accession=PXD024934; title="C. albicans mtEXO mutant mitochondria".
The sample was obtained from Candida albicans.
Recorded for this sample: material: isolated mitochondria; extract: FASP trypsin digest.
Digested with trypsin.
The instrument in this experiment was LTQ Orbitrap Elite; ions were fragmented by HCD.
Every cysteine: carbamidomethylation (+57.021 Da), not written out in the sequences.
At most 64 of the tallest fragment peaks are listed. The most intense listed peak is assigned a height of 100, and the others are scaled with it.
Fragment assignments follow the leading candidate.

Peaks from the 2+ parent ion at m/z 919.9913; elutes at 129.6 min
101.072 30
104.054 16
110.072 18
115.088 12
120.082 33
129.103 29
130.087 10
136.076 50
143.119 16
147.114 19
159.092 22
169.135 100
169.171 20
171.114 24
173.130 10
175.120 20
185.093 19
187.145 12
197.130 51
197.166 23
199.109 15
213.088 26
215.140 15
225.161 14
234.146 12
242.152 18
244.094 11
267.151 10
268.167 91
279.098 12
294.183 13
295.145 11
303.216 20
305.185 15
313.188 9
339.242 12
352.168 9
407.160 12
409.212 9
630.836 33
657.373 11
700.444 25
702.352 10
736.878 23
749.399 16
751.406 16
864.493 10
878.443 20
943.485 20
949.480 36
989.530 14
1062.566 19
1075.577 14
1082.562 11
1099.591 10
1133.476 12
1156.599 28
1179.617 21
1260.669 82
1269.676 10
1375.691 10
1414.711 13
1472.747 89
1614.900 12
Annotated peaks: 175.120 [y1], 749.399 [y6], 878.443 [y7], 949.480 [y8], 1062.566 [y9], 1260.669 [y11], 630.836 [y11++], 1375.691 [y12], 1472.747 [y13], 736.878 [y13++], 171.114 [b2], 268.167 [b3], 143.119 [a2], 294.183 [int PVP], 409.212 [int PVPD], 159.092 [imm(W)]
Interpretation: GLPVPDPTLAESSWTLR
Est. probability: 0.99
Molecular formula: C83H131N21O26; Mass error: +5.8 ppm; Intensity explained: 36%; Cleavages seen: 10 of 16; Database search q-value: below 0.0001; Protein match: Uncharacterized protein (SNF12, A0A1D8PHT4); Precursor neutral mass: 1837.968 Da